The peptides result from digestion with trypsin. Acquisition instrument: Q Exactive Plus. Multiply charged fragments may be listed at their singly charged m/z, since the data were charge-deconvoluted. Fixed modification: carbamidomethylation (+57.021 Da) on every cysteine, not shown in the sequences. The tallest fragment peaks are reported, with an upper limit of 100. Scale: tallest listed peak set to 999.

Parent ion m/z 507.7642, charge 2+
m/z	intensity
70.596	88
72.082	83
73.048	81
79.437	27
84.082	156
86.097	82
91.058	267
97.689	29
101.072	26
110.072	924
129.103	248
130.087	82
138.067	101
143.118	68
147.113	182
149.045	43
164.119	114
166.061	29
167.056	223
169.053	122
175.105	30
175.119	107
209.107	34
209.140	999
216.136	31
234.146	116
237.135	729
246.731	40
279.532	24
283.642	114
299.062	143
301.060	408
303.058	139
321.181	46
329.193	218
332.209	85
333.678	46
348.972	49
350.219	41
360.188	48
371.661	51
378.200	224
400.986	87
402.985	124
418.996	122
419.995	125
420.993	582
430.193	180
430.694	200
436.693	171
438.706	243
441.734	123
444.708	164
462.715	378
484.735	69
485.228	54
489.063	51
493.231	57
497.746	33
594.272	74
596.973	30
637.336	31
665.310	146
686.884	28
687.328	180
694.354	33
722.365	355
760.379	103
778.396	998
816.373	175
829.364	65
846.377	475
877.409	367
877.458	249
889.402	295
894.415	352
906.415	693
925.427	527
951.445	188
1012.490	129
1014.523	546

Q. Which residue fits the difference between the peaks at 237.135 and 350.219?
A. Delta = 113.084; match: leucine or isoleucine (L/I) (residue mass 113.084).

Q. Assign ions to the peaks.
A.
| m/z | ion |
|---|---|
| 72.082 | imm(V) |
| 84.082 | imm(K-NH3) |
| 86.097 | imm(L/I) |
| 110.072 | imm(H) |
| 129.103 | y1-H2O |
| 130.087 | y1-NH3 |
| 147.113 | y1 |
| 209.140 | a2 |
| 216.136 | y2-H2O |
| 234.146 | y2 |
| 237.135 | b2 |
| 321.181 | y3 |
| 332.209 | b3-H2O |
| 350.219 | b3 |
| 360.188 | y4-H2O |
| 378.200 | y4 |
| 493.231 | y5 |
| 594.272 | y6 |
| 637.336 | b6 |
| 665.310 | y7 |
| 694.354 | b7 |
| 760.379 | y8-H2O |
| 778.396 | y8 |
| 877.458 | y9 |
| 1014.523 | precursor |

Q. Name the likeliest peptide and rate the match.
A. HVLATDGSSK
Match confidence: 99%
Next best: nothing close

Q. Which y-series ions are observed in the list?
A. y1, y2, y3, y4, y5, y6, y7, y8 and y9.

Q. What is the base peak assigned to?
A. You are looking at a2 at m/z 209.140, which corresponds to the first 2 residues (HV), charge 1+, minus CO.